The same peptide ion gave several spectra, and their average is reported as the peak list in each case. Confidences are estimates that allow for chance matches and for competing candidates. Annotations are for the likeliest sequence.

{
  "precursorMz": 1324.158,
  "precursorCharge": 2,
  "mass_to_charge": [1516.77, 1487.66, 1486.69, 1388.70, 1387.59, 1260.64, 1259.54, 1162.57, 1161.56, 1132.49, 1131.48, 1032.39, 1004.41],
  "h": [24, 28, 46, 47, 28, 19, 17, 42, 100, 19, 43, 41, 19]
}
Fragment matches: y_11 (1161.56); y_12 +V (1260.64); y_13 +Q (1388.70); y_15 +GA (1516.77); b_10 (1032.39); b_11 +V (1131.48); b_13 +GA (1259.54); b_14 +Q (1387.59); b_15 +V (1486.69); a_10 (1004.41); b_11+i (1132.49); y_11+i (1162.57); b_15+i (1487.66)
Putative peptide: DANFYGGHGIVGAQVPLGC(cam)GLAFAQK
Estimated probability: 0.60

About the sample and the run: The sample material stems from Zea mays. Fragmentation = HCD. The fragment scans are low resolution (about ±0.5 m/z).